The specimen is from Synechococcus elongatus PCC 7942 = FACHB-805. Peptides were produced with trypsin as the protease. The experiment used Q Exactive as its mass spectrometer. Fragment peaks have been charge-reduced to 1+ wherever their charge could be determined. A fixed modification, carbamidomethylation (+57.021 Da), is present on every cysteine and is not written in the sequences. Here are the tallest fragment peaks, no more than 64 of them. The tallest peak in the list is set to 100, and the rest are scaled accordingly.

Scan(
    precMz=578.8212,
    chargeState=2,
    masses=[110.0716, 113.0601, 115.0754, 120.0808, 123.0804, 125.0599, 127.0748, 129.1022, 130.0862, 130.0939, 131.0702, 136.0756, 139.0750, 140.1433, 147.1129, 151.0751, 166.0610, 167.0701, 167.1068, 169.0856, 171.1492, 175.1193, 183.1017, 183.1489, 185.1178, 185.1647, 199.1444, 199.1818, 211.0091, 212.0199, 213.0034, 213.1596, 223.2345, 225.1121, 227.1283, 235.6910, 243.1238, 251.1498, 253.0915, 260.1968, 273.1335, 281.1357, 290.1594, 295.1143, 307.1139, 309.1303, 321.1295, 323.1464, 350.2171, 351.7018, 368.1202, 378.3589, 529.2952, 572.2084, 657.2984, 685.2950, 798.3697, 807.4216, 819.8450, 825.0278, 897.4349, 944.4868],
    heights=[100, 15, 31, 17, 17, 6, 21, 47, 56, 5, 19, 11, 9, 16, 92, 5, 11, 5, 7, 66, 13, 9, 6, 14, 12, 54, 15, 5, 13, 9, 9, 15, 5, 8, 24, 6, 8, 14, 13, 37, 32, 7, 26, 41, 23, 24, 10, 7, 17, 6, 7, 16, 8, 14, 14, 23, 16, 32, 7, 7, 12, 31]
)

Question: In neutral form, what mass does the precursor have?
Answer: In daltons, 1155.628, from (m/z − 1.00728) × 2.

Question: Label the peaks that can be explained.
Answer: 147.11 -> y1 | 260.20 -> y2 | 807.42 -> y7 | 944.49 -> y8 | 529.30 -> y9++ | 213.16 -> b2 | 350.22 -> b3 | 897.43 -> b8 | 129.10 -> y1-H2O | 130.09 -> y1-NH3 | 185.16 -> a2 | 368.12 -> int(HDN[Deamidated]) | 110.07 -> Imm-H | 120.08 -> Imm-F

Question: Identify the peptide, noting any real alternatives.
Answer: VLHDN[Deamidated]FGIIK
Estimated probability: 90%

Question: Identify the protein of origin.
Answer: Glyceraldehyde-3-phosphate dehydrogenase (gap2, Q9R6W2), residues 166 to 175 (shared; other genes: 1).